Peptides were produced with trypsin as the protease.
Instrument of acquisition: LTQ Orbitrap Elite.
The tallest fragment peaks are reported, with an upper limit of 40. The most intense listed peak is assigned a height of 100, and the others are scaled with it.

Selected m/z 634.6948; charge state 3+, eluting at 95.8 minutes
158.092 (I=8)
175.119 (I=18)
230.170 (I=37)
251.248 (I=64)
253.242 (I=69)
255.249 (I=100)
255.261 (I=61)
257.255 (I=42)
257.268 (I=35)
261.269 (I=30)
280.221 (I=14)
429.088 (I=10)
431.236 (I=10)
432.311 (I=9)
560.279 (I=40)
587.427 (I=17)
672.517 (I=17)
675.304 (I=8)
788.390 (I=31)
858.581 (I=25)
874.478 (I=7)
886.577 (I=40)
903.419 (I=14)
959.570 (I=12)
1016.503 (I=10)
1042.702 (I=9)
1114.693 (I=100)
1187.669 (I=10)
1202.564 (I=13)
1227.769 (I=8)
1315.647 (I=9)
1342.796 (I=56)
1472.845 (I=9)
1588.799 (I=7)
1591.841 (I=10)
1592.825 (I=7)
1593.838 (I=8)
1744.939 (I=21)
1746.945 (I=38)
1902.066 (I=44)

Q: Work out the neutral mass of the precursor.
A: Result 1901.063 Da; calc: (m/z − 1.00728) × 3.

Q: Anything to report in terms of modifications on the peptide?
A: Yes; a TMT 6/10/11-plex tag on the N-terminus and a TMT 6/10/11-plex tag on K1.

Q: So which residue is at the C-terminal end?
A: That is arginine (R).

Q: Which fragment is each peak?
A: {"158.09": "y1-NH3", "175.12": "y1", "230.17": "whole tag", "431.24": "y3", "560.28": "y4", "587.43": "b1", "672.52": "a2", "675.30": "y5", "788.39": "y6", "858.58": "a4", "886.58": "b4", "903.42": "y7", "1016.50": "y8", "1114.69": "b6", "1202.56": "y10", "1227.77": "b7", "1315.65": "y11", "1342.80": "b8", "1902.07": "p"}

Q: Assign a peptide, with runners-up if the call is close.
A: [+229.1629]-K[+229.1629]LGELDLDEQQR 99%

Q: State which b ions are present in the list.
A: b1, b4, b6, b7 and b8.

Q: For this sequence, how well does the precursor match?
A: Compared with the calculated m/z (634.6947), the error amounts to +0.1 ppm.

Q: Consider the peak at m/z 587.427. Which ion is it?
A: m/z: 587.427 | Ion: b1 | Description: the first residue (K), charge 1+